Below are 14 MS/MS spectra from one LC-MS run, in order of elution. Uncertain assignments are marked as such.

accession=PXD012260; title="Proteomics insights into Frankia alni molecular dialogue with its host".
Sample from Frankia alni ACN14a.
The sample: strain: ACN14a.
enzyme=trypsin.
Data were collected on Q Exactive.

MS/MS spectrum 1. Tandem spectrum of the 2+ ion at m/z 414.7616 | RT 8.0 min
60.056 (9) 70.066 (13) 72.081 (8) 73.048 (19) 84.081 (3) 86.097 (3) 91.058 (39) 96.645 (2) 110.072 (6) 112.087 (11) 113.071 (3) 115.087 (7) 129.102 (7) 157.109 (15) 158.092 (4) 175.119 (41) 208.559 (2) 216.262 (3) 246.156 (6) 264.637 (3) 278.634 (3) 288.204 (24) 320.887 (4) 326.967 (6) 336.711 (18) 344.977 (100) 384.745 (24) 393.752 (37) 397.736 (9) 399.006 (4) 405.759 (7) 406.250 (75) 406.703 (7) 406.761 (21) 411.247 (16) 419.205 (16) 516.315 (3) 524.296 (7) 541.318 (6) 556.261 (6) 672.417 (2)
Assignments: 175.119 is y1 +R | 246.156 is y2 +A | 672.417 is y7 | 336.711 is y7^2 | 157.109 is y1-H2O | 158.092 is y1-NH3 | 405.759 is p-H2O^2 | 406.250 is p-NH3^2 | 72.081 is imm. V | 84.081 is imm. K-NH3 | 112.087 is imm. R-NH3
Candidates, best first: {"RVAAKGAR": "40%"}
Measured neutral mass: 827.509 Da

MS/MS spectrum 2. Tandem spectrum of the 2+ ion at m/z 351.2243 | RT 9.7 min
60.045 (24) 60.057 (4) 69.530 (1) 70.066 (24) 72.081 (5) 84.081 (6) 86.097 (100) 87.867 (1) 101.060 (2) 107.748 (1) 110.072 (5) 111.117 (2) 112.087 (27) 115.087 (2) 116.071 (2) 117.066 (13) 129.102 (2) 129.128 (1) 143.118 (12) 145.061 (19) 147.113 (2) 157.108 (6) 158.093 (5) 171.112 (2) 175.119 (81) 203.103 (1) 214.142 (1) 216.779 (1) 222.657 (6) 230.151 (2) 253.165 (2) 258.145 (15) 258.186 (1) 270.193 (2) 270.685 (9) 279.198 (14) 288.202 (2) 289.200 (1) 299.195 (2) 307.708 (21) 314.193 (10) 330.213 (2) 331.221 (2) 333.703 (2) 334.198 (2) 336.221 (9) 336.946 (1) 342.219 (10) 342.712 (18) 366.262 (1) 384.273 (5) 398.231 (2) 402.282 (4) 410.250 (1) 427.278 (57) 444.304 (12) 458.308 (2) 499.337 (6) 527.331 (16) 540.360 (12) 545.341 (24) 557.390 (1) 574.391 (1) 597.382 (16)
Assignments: none made
Candidates, best first: unassigned
Measured neutral mass: 700.434 Da

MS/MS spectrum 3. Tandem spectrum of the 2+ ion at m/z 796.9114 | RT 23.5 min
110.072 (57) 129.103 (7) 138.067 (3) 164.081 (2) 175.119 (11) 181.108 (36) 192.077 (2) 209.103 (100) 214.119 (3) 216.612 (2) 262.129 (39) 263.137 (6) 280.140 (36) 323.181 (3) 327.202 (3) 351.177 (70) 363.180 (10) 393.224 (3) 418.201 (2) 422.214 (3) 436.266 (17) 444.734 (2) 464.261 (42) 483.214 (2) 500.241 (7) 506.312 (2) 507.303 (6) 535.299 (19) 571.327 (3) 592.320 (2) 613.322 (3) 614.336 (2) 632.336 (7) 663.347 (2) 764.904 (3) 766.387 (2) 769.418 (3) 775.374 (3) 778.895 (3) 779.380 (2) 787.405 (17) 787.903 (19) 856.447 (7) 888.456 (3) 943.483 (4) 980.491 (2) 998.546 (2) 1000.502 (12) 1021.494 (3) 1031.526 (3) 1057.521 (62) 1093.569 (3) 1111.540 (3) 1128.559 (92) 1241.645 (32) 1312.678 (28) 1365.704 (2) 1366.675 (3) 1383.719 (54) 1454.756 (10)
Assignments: none made
Candidates, best first: unknown
Measured neutral mass: 1591.808 Da

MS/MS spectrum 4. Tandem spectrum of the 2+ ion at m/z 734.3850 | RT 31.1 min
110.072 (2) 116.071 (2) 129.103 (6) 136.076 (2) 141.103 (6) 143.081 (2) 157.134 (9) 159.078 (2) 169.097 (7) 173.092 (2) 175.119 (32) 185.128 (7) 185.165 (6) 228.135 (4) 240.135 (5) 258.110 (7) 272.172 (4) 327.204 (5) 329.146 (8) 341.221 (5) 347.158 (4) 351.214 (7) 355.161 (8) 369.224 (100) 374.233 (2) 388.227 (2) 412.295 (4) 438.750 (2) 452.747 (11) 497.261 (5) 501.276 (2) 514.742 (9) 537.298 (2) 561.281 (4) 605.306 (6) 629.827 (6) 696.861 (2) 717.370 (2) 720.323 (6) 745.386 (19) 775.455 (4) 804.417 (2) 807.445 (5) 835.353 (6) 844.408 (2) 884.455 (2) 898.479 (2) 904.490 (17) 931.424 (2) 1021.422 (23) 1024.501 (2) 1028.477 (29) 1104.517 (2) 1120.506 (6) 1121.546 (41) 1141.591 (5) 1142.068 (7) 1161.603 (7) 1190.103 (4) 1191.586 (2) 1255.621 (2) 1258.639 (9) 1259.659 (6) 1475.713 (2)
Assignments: none made
Candidates, best first: no reliable match
Measured neutral mass: 1466.755 Da

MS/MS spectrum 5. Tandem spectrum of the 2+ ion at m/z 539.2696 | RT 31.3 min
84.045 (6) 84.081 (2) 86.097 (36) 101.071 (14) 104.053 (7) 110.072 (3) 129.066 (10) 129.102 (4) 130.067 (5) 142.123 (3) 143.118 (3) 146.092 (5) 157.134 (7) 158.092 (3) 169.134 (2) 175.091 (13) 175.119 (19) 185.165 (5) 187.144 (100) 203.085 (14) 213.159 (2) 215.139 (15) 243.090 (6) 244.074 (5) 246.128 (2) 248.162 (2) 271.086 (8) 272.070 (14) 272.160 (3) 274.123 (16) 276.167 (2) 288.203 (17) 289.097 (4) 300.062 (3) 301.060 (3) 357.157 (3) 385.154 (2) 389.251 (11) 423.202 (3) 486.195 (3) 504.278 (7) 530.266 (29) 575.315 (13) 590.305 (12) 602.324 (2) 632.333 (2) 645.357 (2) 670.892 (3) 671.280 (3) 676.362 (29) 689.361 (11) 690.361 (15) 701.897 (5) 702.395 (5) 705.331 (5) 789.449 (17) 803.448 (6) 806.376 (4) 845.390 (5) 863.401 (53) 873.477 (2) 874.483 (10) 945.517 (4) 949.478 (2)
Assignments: 175.119 is y1 +R | 276.167 is y2 +T | 389.251 is y3 +L | 504.278 is y4 +D | 575.315 is y5 +A | 676.362 is y6 +T | 789.449 is y7 +I | 949.478 is y8 +C[+57.0215] | 289.097 is b2 +QC[+57.0215] | 158.092 is y1-NH3 | 271.086 is b2-H2O | 272.070 is b2-NH3 | 385.154 is b3-NH3 | 671.280 is b6-H2O | 101.071 is a1 | 530.266 is p-H2O^2 | 84.045 is imm. Q-NH3 | 86.097 is imm. L/I
Candidates, best first: {"QC[+57.0215]ITADLTR": "99%"}
Molecular formula: C43H76N14O16S | Calculated monoisotopic mass: 1076.5284 Da | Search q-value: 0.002 | Taxon: Frankia alni | Measured neutral mass: 1076.525 Da
Probable co-eluting peptide: MAAISQADIR, 2+, precursor 538.28. Ions: 203.085 is b2 | 274.123 is b3 | 288.203 is y2 | 602.324 is y5 | 689.361 is y6 | 873.477 is y8

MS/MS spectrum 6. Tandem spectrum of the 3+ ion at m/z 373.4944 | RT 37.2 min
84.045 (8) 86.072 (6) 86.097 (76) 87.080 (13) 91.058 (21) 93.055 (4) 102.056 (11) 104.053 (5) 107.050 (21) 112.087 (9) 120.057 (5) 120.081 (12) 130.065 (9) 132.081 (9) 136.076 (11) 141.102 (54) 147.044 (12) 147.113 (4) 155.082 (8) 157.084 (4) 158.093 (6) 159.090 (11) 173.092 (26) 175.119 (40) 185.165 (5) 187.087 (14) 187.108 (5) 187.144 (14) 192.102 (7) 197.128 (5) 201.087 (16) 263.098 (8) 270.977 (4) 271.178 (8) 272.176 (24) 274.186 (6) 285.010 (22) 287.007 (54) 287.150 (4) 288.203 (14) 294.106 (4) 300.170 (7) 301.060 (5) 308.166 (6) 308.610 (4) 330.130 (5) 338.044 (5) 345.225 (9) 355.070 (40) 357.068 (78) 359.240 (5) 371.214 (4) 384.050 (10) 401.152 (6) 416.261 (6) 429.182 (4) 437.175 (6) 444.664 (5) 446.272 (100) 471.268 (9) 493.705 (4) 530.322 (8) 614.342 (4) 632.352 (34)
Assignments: none made
Candidates, best first: no reliable match
Measured neutral mass: 1117.461 Da

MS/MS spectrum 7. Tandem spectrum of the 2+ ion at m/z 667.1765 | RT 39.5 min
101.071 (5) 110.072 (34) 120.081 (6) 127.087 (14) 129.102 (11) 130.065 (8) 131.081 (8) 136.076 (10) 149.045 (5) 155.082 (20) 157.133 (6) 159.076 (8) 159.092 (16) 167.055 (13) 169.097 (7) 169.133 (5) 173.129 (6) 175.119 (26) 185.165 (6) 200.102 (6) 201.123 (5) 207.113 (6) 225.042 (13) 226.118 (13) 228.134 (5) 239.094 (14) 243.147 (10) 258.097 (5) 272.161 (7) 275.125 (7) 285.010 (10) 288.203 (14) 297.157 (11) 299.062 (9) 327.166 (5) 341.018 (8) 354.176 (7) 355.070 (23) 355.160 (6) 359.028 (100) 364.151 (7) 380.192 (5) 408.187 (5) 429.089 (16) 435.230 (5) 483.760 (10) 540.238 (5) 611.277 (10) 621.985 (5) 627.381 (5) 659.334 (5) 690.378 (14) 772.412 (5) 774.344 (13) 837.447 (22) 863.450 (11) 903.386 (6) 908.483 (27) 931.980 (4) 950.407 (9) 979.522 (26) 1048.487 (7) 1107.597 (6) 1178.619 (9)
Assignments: none made
Candidates, best first: unassigned
Measured neutral mass: 1332.338 Da

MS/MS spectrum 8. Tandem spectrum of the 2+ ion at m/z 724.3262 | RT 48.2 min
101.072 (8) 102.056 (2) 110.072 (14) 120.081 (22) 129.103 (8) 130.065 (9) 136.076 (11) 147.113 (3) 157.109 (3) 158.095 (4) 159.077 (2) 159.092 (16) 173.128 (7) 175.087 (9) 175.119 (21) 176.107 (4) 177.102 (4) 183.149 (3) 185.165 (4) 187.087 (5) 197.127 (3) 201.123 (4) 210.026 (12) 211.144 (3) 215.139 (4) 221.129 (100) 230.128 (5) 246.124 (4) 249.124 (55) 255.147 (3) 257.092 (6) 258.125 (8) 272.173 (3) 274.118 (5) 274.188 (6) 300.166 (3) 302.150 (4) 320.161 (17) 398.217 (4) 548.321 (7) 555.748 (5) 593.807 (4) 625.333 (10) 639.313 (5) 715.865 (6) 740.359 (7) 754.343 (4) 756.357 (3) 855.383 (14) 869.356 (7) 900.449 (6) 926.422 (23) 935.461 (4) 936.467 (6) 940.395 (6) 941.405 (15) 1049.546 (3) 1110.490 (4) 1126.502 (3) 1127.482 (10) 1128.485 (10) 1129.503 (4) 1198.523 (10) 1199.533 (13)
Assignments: none made
Candidates, best first: not identified
Measured neutral mass: 1446.638 Da

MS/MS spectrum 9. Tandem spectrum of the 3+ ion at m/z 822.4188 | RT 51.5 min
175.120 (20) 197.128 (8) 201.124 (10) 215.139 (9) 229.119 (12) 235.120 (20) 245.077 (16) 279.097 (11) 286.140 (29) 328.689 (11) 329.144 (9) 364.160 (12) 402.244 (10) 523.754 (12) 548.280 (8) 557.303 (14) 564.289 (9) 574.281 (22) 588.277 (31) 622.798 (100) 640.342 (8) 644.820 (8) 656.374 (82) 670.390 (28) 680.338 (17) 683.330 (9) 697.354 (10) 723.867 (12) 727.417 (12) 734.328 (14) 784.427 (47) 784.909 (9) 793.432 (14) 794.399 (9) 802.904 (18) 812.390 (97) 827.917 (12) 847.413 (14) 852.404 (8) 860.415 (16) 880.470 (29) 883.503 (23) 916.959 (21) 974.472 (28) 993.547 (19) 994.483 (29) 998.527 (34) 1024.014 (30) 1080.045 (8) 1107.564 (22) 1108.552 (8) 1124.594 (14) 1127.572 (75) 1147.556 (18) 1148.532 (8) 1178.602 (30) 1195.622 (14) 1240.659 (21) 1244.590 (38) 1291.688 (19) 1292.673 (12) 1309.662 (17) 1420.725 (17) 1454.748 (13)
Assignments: none made
Candidates, best first: no peptide assigned
Measured neutral mass: 2464.235 Da

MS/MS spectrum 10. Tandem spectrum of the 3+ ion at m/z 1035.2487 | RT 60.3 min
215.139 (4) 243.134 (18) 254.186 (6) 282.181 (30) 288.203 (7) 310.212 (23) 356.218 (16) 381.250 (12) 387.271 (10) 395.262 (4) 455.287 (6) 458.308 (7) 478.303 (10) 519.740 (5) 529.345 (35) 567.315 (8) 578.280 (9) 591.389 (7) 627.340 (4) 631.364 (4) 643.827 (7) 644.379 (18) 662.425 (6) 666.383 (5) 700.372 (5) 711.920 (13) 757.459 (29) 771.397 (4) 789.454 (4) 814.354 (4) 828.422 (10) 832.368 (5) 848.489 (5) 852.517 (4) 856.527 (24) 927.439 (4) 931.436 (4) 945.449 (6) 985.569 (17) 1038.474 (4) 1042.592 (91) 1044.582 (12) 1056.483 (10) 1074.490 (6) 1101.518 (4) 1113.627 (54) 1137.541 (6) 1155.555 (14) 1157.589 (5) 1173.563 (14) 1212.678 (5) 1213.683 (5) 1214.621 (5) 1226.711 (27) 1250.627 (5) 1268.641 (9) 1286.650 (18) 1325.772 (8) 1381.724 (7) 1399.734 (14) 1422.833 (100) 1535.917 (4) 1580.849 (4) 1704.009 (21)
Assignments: none made
Candidates, best first: no confident match
Measured neutral mass: 3102.724 Da

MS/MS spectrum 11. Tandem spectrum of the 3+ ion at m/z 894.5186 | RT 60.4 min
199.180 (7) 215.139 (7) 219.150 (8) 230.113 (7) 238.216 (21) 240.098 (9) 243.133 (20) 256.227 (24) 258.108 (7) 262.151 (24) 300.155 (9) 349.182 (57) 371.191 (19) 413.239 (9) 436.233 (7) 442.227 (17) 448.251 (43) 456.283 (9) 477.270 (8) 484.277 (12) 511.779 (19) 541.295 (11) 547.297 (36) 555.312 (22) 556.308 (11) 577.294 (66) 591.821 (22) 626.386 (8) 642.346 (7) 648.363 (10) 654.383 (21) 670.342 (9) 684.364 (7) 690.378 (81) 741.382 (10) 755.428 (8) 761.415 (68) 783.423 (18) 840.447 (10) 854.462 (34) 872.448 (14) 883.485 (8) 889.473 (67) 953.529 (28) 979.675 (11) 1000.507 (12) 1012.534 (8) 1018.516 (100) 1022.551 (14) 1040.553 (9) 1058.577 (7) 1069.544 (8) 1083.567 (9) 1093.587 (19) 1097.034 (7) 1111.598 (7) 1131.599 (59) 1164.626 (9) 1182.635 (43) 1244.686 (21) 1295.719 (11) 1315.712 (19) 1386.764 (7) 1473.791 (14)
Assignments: none made
Candidates, best first: no peptide assigned
Measured neutral mass: 2680.534 Da

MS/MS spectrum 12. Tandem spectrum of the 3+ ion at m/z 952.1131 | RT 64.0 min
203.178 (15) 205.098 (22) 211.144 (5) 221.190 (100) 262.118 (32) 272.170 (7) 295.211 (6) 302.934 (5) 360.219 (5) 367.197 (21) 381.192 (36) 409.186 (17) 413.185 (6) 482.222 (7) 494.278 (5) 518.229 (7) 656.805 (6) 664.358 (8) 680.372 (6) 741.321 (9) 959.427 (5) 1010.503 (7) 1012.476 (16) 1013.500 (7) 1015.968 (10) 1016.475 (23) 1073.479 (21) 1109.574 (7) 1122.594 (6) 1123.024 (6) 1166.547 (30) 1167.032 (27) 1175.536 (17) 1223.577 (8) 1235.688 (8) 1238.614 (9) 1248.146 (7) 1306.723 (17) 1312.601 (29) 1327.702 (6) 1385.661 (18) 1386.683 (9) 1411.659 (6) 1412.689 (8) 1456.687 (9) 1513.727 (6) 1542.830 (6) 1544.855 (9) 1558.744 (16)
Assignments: none made
Candidates, best first: no reliable match
Measured neutral mass: 2853.317 Da

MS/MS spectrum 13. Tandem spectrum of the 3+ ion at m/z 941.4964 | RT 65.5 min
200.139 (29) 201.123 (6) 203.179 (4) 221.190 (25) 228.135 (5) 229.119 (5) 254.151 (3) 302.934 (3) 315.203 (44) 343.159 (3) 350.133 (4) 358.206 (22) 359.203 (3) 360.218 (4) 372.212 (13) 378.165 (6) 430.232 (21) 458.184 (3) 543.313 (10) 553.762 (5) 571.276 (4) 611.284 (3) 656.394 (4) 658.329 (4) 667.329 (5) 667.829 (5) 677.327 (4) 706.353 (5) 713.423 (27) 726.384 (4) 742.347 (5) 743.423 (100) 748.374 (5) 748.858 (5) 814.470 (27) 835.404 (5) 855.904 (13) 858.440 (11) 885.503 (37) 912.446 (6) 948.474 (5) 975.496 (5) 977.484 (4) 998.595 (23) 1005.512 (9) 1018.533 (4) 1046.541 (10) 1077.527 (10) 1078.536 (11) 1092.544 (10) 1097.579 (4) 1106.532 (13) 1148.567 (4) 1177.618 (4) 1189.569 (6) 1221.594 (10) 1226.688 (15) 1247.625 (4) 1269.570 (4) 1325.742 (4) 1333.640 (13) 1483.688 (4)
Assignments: none made
Candidates, best first: no confident match
Measured neutral mass: 2821.467 Da

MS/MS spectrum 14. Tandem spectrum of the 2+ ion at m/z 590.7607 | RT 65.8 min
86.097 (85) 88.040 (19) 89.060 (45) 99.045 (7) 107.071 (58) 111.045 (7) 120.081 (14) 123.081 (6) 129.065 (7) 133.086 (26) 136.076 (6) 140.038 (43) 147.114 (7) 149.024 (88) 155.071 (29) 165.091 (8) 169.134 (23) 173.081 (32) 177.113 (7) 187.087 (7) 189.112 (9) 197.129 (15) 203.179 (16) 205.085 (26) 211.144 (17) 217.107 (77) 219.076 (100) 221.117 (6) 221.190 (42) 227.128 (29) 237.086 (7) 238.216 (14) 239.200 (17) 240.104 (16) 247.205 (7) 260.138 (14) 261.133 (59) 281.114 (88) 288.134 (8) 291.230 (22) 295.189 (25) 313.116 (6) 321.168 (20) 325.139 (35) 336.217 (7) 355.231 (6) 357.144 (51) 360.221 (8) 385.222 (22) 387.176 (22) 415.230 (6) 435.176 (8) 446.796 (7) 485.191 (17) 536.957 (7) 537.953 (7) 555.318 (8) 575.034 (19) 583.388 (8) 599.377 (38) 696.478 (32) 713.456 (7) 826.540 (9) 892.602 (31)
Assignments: none made
Candidates, best first: none found
Measured neutral mass: 1179.507 Da